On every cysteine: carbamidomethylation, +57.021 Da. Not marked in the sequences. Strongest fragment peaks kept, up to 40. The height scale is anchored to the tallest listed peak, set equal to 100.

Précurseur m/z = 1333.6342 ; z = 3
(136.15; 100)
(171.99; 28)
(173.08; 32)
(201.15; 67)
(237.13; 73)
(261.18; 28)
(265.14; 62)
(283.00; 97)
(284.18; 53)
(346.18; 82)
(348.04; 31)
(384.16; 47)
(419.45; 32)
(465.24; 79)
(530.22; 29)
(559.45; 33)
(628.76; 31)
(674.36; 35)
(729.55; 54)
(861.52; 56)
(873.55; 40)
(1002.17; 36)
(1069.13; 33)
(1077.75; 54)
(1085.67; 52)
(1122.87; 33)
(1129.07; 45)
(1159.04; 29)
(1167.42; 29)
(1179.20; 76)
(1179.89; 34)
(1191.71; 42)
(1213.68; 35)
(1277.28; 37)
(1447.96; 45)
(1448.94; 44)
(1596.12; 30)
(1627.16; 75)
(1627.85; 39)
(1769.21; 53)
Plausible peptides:
1. VTYTPGQPYVGATLSM[Oxidation]YPAPGSHGGMGNFIAWDNLQGK: unlikely, 35%
2. VTYTPGQPYVGATLSMYPAPGSHGGM[Oxidation]GNFIAWDNLQGK: unlikely, 20%
Precursor neutral mass: 3997.881 Da
Annotation (top candidate):
(136.15; 100) = Imm-Y
(171.99; 28) = ?
(173.08; 32) = a2+
(201.15; 67) = b2+
(237.13; 73) = ?
(261.18; 28) = ?
(265.14; 62) = ?
(283.00; 97) = ?
(284.18; 53) = ?
(346.18; 82) = b3-H2O+
(348.04; 31) = ?
(384.16; 47) = ?
(419.45; 32) = ?
(465.24; 79) = b4+
(530.22; 29) = ?
(559.45; 33) = y5+
(628.76; 31) = ?
(674.36; 35) = y6+
(729.55; 54) = ?
(861.52; 56) = ?
(873.55; 40) = ?
(1002.17; 36) = ?
(1069.13; 33) = ?
(1077.75; 54) = y21++
(1085.67; 52) = ?
(1122.87; 33) = ?
(1129.07; 45) = ?
(1159.04; 29) = y22++
(1167.42; 29) = ?
(1179.20; 76) = y34+++
(1179.89; 34) = ?
(1191.71; 42) = y10+
(1213.68; 35) = ?
(1277.28; 37) = ?
(1447.96; 45) = ?
(1448.94; 44) = ?
(1596.12; 30) = ?
(1627.16; 75) = y31++
(1627.85; 39) = ?
(1769.21; 53) = ?

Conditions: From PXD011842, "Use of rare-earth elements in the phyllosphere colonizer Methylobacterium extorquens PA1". Species sampled: Methylorubrum extorquens PA1. The sample: strain: PA1; material: bacterial cells; setting: in planta (Arabidopsis thaliana phyllosphere). The digesting enzyme was trypsin. Precursors were fragmented using HCD; instrument: Orbitrap Fusion. Low-resolution MS/MS; allow 0.5 m/z on fragment masses.